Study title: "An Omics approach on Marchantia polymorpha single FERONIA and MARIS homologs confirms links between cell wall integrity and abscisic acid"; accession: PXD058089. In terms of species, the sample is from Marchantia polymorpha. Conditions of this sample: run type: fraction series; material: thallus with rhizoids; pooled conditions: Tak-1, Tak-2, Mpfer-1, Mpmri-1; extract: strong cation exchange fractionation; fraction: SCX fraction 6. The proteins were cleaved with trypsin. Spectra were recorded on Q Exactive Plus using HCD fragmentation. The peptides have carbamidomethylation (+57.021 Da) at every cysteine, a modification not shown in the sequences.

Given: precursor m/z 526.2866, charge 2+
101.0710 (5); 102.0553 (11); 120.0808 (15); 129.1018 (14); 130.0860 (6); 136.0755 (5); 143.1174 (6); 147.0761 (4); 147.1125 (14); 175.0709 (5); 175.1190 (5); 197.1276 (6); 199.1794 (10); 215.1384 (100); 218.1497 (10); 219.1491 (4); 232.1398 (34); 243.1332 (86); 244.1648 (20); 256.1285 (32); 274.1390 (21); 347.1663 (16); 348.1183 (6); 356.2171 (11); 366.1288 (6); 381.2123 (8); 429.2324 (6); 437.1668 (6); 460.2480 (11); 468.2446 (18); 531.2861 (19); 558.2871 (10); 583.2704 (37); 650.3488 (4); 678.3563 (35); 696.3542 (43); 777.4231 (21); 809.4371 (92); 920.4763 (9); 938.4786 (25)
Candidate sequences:
#1 LELIDSYAK - high
Modifications: none
Matched intensity: 64%
Order not fixed by the main ion series: none
Peak assignments: 102.0553 = Imm-E, 129.1018 = y1-H2O, 130.0860 = y1-NH3, 136.0755 = Imm-Y, 147.1125 = y1, 215.1384 = a2, 218.1497 = y2, 243.1332 = b2, 348.1183 = int. DSY-H2O, 356.2171 = b3, 366.1288 = int. DSY, 381.2123 = y3, 429.2324 = int. LIDS, 437.1668 = int. DSYA, 468.2446 = y4, 583.2704 = y5, 696.3542 = y6, 809.4371 = y7, 920.4763 = y8-H2O, 938.4786 = y8